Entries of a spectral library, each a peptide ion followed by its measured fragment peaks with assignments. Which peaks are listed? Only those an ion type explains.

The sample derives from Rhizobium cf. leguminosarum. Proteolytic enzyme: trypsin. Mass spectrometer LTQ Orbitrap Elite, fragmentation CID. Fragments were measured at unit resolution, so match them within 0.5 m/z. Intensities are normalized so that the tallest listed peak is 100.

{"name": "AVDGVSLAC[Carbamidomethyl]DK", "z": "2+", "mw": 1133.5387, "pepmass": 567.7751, "mz": [285.96,343.00,414.08,422.02,442.04,482.53,493.09,559.04,606.11,642.27,675.13,693.18,694.10,713.17,792.24,849.27,964.28,965.28], "i": [9,24,12,27,40,19,27,64,21,17,13,100,32,9,12,18,60,24], "annotation": ["b3","b4","a5","y3","b5","y9++","y4","p-H2O++","y5","b7","y6-H2O","y6","y6 isotope","b8","y7","y8","y9","y9 isotope"]}
ID confidence: 0.99

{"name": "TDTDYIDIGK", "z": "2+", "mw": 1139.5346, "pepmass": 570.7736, "mz": [216.91,317.07,415.03,432.15,433.14,453.68,462.68,545.26,546.22,561.68,578.10,596.17,708.36,709.21,823.38,824.30,825.14,906.44,919.32,924.40,925.46,937.36,938.43,1039.54], "i": [10,6,5,8,5,8,4,8,2,100,3,4,11,6,10,5,2,2,3,30,10,5,2,2], "annotation": ["b2","y3","b4-H2O","y4","b4","y8-H2O++","y8++","y5","y5 isotope","p-H2O++","b5-H2O","b5","y6","b6","y7","b7","b7 isotope","y8-H2O","b8-H2O","y8","y8 isotope","b8","b8 isotope","y9"]}
ID confidence: 0.99

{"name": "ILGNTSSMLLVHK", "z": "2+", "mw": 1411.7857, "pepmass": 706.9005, "mz": [283.99,382.99,496.17,565.11,584.69,593.66,650.21,697.79,827.29,914.38,915.44,1015.39,1016.37,1169.56,1186.52,1187.54], "i": [16,23,31,26,21,97,100,78,19,63,23,42,20,16,85,34], "annotation": ["y2 or b3","y3","y4","y10++","y11-H2O++","y11++","y12++","p-H2O++","y7","y8","y8 isotope","y9","y9 isotope","y11-NH3","y11","y11 isotope"]}
ID confidence: 0.99

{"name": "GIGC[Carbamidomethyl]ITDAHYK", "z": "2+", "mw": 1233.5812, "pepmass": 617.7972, "mz": [310.00,360.02,388.03,447.09,473.09,501.16,504.04,518.10,519.03,523.54,532.65,574.20,608.62,633.17,634.19,717.27,734.20,735.19,847.33,848.36,925.30,926.28,1007.40,1064.38,1065.38,1088.44,1089.35], "i": [15,6,10,12,12,12,23,19,7,6,100,11,20,19,6,10,90,28,42,21,25,10,5,38,22,15,7], "annotation": ["y2","a4","b4","y3","a5","b5","y8++","y4","y4 isotope","y9-H2O++","y9++","a6","p-H2O++","y5","y5 isotope","b7","y6","y6 isotope","y7","y7 isotope","b9","b9 isotope","y8","y9","y9 isotope","b10","b10 isotope"]}
ID confidence: 0.99

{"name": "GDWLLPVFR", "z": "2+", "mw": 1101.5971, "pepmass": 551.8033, "mz": [340.93,358.99,359.99,444.03,454.03,465.65,472.04,472.97,518.18,519.11,542.66,557.13,567.17,568.09,585.19,586.18,631.28,632.21,744.36,745.21,928.27], "i": [2,13,2,7,8,17,28,2,100,12,13,4,8,2,72,10,45,10,13,2,2], "annotation": ["b3-H2O","b3","b3 isotope","a4","b4-H2O","y7++","b4","b4 isotope","y4","y4 isotope","p-H2O++","a5","b5-H2O","b5-H2O isotope","b5","b5 isotope","y5","y5 isotope","y6","y6 isotope","b8"]}
ID confidence: 0.99